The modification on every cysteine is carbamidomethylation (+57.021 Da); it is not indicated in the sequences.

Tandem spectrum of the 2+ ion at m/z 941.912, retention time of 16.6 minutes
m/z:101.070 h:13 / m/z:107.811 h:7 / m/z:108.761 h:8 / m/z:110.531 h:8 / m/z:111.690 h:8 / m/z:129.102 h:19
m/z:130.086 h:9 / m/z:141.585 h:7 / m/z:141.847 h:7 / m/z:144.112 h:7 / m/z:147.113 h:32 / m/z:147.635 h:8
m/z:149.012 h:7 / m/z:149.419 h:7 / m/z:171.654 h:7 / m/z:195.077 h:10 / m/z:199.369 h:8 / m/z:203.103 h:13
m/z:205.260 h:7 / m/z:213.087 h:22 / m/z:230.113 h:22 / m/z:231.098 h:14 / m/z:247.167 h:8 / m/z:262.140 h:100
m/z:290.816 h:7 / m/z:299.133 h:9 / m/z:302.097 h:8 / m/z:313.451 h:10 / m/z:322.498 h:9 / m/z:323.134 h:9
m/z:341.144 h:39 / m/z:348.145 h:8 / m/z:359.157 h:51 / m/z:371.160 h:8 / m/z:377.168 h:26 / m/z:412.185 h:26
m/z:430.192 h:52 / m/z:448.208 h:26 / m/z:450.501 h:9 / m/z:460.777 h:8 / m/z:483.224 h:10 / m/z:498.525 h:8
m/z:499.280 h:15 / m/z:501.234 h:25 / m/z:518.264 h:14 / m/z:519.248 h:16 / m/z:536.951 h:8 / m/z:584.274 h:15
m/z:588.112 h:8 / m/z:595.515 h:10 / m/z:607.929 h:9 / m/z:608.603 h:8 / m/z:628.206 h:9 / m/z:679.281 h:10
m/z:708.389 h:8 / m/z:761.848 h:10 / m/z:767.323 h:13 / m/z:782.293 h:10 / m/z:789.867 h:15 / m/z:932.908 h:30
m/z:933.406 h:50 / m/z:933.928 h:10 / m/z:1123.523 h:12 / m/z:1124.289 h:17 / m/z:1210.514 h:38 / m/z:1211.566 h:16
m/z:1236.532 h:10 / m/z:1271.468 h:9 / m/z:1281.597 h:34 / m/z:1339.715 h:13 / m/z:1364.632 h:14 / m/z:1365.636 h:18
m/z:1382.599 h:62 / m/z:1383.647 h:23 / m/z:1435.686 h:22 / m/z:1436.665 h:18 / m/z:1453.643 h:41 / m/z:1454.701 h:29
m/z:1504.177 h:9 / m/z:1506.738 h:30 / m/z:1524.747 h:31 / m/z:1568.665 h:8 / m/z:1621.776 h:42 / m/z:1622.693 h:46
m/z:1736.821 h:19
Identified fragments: {"y1 +K": 147.113, "y2 +D": 262.140, "y3 +D": 377.168, "y4 +A": 448.208, "y5 +A": 519.248, "y6 +C": 679.281, "y11": 1210.514, "y13 +TA": 1382.599, "y14 +A": 1453.643, "b2 +(+42.01)-ST": 231.098, "b3 +Q": 359.157, "b4 +A": 430.192, "b5 +A": 501.234, "y1-18": 129.102, "y1-17": 130.086, "b2-18": 213.087, "b3-18": 341.144, "b4-18": 412.185, "b5-18": 483.224, "b6-18": 584.274, "a2": 203.103, "parent-18^2": 932.908, "parent-17^2": 933.406, "internal TQ": 230.113, "internal ADD": 302.097, "imm Q": 101.070}
Possible sequences:
1. (+42.01)-STQAATASSRNSCAADDK [0.99]
Modifications: acetylation on the N-terminus; Calculated mass: 1881.8123 Da; Matched intensity: 50%; Source protein: Glycine amidinotransferase, mitochondrial (GATM, P50440); Precursor neutral mass: 1881.809 Da; Stretches of unproven order: S1-T2, T6-A7, S8-S12

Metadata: Species of origin: Homo sapiens. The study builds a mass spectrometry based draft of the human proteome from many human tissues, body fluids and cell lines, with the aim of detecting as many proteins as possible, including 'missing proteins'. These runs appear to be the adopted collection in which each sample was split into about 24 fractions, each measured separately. The technique used to fragment the peptides was HCD.